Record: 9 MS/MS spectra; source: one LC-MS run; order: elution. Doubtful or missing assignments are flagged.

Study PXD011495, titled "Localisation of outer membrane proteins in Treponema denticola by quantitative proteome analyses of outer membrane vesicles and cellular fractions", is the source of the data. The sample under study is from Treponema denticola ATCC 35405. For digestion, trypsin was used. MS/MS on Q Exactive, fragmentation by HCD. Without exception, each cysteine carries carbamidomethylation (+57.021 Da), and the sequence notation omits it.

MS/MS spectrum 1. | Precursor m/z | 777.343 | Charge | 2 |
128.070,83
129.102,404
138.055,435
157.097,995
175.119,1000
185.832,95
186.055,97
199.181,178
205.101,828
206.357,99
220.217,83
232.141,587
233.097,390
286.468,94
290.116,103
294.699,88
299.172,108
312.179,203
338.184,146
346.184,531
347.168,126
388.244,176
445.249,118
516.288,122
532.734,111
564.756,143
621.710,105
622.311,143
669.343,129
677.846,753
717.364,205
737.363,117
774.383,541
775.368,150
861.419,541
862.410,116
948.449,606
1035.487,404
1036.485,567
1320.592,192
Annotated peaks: 175.119 is y1, 232.141 is y2, 346.184 is y3, 445.249 is y4, 516.288 is y5, 717.364 is y7, 774.383 is y8, 861.419 is y9, 948.449 is y10, 1035.487 is y11, 1320.592 is y14, 233.097 is b2, 290.116 is b3, 205.101 is a2, 1036.485 is y11 iso1
Sequence: TMGNNSSSGSNAVNGR selected as M+1
Match probability: 0.99
Protein: Protease complex-associated polypeptide (prcA, F7ITJ4); Residues whose order the peaks leave open: T1-M2, S10-N11

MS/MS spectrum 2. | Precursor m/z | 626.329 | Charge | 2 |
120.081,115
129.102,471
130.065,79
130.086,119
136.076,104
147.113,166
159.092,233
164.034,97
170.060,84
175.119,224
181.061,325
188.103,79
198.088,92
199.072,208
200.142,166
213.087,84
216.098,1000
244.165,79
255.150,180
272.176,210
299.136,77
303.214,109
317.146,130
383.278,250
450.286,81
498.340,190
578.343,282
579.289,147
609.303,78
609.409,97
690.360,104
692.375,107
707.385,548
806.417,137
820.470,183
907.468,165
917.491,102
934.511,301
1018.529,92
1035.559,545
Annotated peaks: 147.113 is y1, 303.214 is y2, 450.286 is y3, 578.343 is y4, 707.385 is y5, 820.470 is y6, 934.511 is y7, 1035.559 is y8, 216.098 is b2, 317.146 is b3, 129.102 is y1-H2O, 130.086 is y1-NH3, 690.360 is y5-NH3, 917.491 is y7-NH3, 1018.529 is y8-NH3, 198.088 is b2-H2O, 199.072 is b2-NH3, 299.136 is b3-H2O, 188.103 is a2, 120.081 is Imm-F
Sequence: SQTNIEQFRK selected as M+1
Match probability: 0.99
Protein: Lipoprotein (TDE_1191, Q73NG2); Residues whose order the peaks leave open: S1-Q2

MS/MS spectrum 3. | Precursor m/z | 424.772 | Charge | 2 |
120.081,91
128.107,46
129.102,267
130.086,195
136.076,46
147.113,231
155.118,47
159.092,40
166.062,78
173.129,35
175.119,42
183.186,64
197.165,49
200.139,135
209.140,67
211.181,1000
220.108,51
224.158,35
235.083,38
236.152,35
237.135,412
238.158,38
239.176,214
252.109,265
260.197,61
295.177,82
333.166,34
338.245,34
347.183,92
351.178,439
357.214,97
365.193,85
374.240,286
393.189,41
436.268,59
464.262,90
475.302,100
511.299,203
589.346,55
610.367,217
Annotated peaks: 147.113 is y1, 260.197 is y2, 374.240 is y3, 511.299 is y4, 610.367 is y5, 239.176 is b2, 338.245 is b3, 475.302 is b4, 238.158 is b4++, 589.346 is b5, 295.177 is b5++, 129.102 is y1-H2O, 130.086 is y1-NH3, 357.214 is y3-NH3, 211.181 is a2, 209.140 is int. VH-CO, 237.135 is int. VH, 252.109 is int. HN, 351.178 is int. VHN, 365.193 is int. HNI, 464.262 is int. VHNI
Sequence: [+26.0157]-LVVHNIK
Match probability: 0.85
Protein: Outer membrane protein beta-barrel domain-containing protein (TDE_2508, Q73JV3); Residues whose order the peaks leave open: L1-V2

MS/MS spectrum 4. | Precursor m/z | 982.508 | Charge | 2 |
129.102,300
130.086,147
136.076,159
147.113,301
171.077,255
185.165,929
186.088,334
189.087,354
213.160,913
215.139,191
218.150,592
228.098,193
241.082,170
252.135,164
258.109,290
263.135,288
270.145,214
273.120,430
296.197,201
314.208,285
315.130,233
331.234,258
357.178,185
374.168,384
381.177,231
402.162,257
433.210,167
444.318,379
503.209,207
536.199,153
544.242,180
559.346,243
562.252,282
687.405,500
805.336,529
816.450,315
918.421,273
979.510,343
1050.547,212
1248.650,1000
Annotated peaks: 147.113 is y1, 218.150 is y2, 331.234 is y3, 444.318 is y4, 559.346 is y5, 687.405 is y7, 816.450 is y8, 979.510 is y9, 1050.547 is y10, 1248.650 is y12, 213.160 is b2, 314.208 is b3, 129.102 is y1-H2O, 130.086 is y1-NH3, 296.197 is b3-H2O, 185.165 is a2, 171.077 is int. TS-H2O, 186.088 is int. GQ, 189.087 is int. TS, 215.139 is int. LT, 252.135 is int. PTA-H2O, 258.109 is int. QE, 270.145 is int. PTA, 273.120 is int. SGQ, 315.130 is int. GQE, 357.178 is int. GADL, 374.168 is int. TSGQ, 402.162 is int. SGQE, 433.210 is int. PTAY, 562.252 is int. PTAYE, 136.076 is Imm-Y
Sequence: VLTSGQEPTAYEGADLIAK selected as M+1
Match probability: 0.99
Protein: PF03932 family protein CutC (cutC, Q73KH5); Residues whose order the peaks leave open: V1-L2, S4-E7, P8-T9, G13-A14

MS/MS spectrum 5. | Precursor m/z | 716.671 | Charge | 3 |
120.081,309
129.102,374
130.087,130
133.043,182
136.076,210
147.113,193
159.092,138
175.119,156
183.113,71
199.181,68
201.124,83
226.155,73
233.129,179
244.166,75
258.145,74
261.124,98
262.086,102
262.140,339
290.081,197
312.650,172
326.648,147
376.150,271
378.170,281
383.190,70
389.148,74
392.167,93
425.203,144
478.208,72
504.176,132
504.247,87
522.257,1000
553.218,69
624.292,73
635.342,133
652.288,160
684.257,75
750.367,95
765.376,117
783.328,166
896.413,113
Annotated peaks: 147.113 is y1, 262.140 is y2, 425.203 is y3, 522.257 is y4, 635.342 is y5, 750.367 is y6, 684.257 is b6, 783.328 is b7, 392.167 is b7++, 896.413 is b8, 129.102 is y1-H2O, 130.087 is y1-NH3, 504.247 is y4-H2O, 233.129 is int. PY-CO, 261.124 is int. PY, 262.086 is int. M[+15.9949]N, 290.081 is int. CE, 376.150 is int. PYD, 389.148 is int. CEV, 504.176 is int. CEVD, 553.218 is int. PGHM[+15.9949]N, 652.288 is int. PGHM[+15.9949]NV, 133.043 is Imm-C(cam), 136.076 is Imm-Y
Sequence: MPGHM[+15.9949]NVLLCEVDIPYDK selected as M+1
Match probability: 0.50
Close rivals: M[+15.9949]PGHMNVLLCEVDIPYDK selected as M+1 0.40; MP[+15.9949]GHMNVLLCEVDIPYDK selected as M+1 0.10
Protein: proton-translocating NAD(P)(+) transhydrogenase (pntB, Q73NG4)

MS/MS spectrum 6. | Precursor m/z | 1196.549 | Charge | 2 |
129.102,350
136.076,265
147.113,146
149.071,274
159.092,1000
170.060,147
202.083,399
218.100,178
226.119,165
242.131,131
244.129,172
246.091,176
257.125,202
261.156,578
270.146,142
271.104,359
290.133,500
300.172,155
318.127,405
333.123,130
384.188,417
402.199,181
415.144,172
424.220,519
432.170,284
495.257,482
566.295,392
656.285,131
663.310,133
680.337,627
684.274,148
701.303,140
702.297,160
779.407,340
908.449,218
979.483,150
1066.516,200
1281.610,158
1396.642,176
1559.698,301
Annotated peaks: 147.113 is y1, 261.156 is y2, 424.220 is y3, 495.257 is y4, 566.295 is y5, 680.337 is y6, 779.407 is y7, 908.449 is y8, 979.483 is y9, 1066.516 is y10, 1281.610 is y12, 1396.642 is y13, 1559.698 is y14, 318.127 is b2, 432.170 is b3, 129.102 is y1-H2O, 244.129 is y2-NH3, 663.310 is y6-NH3, 415.144 is b3-NH3, 701.303 is b6-H2O, 702.297 is b6-NH3, 290.133 is a2, 202.083 is int. NS, 246.091 is int. MN, 257.125 is int. NAA, 333.123 is int. MNS, 402.199 is int. NSSL, 136.076 is Imm-Y, 159.092 is Imm-W
Sequence: WMNSSLIYDNTSAEVNAAYNK selected as M+1
Match probability: 0.99
Protein: Hemin-binding protein B (hbpB, Q73L11); Residues whose order the peaks leave open: W1-M2, S4-I7, N10-T11

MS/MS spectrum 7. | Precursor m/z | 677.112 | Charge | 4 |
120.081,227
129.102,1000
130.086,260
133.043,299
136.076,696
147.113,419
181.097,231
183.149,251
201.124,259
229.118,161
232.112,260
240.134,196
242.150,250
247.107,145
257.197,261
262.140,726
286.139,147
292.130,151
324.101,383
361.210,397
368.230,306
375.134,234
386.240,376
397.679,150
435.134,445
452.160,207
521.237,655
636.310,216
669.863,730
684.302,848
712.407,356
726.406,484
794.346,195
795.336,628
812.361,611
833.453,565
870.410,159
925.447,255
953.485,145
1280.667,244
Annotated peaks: 147.113 is y1, 262.140 is y2, 361.210 is y3, 521.237 is y4, 684.302 is y5, 812.361 is y6, 925.447 is y7, 257.197 is b2, 129.102 is b2++, 386.240 is b3, 242.150 is b4++, 669.863 is b12++, 726.406 is b13++, 833.453 is b15++, 130.086 is y1-NH3, 794.346 is y6-H2O, 795.336 is y6-NH3, 397.679 is y6-H2O++, 368.230 is b3-H2O, 201.124 is int. IS, 229.118 is int. DL, 292.130 is int. QY, 324.101 is int. YC, 375.134 is int. CVD, 452.160 is int. QYC, 133.043 is Imm-C(cam), 136.076 is Imm-Y
Sequence: KKEPISIAYHGNIVDLLQYCVDK selected as M+2
Match probability: 0.99
Protein: Urocanate hydratase (hutU, Q73JG9); Residues whose order the peaks leave open: I5-N12, V14-D15

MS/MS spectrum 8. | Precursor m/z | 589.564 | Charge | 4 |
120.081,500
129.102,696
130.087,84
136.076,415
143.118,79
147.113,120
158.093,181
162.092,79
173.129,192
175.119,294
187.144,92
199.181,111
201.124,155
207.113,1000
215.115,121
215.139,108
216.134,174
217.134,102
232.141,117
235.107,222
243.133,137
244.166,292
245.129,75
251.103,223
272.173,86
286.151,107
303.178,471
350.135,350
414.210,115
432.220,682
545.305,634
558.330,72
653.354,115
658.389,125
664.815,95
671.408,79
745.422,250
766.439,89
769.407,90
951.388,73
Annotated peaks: 175.119 is y1, 232.141 is y2, 303.178 is y3, 432.220 is y4, 545.305 is y5, 658.389 is y6, 745.422 is y7, 235.107 is b2, 350.135 is b3, 158.093 is y1-NH3, 215.115 is y2-NH3, 286.151 is y3-NH3, 414.210 is y4-H2O, 207.113 is a2, 173.129 is int. IS-CO, 201.124 is int. IS, 215.139 is int. LE-CO, 216.134 is int. SK, 243.133 is int. LE, 251.103 is int. YS, 120.081 is Imm-F, 136.076 is Imm-Y
Sequence: SFDYSKPVSKEDLISILEAGR selected as M+1
Match probability: 0.90
Protein: Nitroreductase family protein (TDE_1363, Q73MZ3); Residues whose order the peaks leave open: S1-F2, Y4-I14

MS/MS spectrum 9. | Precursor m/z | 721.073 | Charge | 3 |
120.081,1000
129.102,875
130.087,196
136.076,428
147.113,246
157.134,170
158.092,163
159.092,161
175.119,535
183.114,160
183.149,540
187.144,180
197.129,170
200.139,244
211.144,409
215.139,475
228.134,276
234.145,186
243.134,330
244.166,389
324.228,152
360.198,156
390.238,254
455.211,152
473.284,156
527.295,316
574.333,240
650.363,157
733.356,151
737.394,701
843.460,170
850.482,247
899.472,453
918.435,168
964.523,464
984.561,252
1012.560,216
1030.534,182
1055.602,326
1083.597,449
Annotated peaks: 175.119 is y1, 650.363 is y5, 737.394 is y6, 850.482 is y7, 964.523 is y8, 899.472 is b8, 1012.560 is b9, 1083.597 is b10, 158.092 is y1-NH3, 360.198 is y6-H2O++, 243.134 is b4-H2O++, 984.561 is a9, 1055.602 is a10, 120.081 is Imm-F
Sequence: AQFRPLEGLAINISNTFIR selected as M+1
Match probability: 0.90
Protein: Uncharacterized protein (TDE_1231, Q73NC4); Residues whose order the peaks leave open: A1-G8, N15-I18